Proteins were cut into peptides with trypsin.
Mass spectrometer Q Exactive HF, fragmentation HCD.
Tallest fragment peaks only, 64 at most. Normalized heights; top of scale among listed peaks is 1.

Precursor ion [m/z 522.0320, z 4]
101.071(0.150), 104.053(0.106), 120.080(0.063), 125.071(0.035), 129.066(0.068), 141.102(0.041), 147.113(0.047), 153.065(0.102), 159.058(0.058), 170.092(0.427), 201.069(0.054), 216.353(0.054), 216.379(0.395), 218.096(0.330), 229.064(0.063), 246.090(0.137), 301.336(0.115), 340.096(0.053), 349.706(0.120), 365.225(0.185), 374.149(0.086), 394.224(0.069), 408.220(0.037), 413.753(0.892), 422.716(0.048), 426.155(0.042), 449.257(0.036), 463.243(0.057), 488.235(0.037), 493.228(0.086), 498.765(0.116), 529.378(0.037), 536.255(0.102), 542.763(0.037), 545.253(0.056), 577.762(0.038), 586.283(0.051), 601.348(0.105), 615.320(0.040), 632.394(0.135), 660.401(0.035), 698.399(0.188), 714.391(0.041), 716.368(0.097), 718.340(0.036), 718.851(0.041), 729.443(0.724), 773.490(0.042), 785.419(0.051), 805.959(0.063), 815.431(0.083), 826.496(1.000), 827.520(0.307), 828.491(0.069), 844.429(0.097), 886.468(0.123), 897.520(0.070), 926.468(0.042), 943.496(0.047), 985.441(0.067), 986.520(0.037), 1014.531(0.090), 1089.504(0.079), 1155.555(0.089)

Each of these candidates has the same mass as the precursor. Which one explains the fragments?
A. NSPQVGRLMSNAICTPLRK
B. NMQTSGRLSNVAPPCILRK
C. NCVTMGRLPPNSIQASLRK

Which one? B, NMQTSGRLSNVAPPCILRK. The counts of b and y ions that match are 1 for A, 14 for B and 1 for C.

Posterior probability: 99%
Labelled peaks:
101.071  imm. Q
104.053  imm. M
147.113  y1
201.069  int PC
218.096  a2
229.064  b2-NH3
246.090  b2
365.225  y6^2
374.149  b3
413.753  y7^2
488.235  b9^2
529.378  y4
536.255  b10-H2O^2
545.253  b10^2
586.283  b11-NH3^2
632.394  y5
718.851  b14-NH3^2
729.443  y6
805.959  y15^2
826.496  y7
897.520  y8
1089.504  b10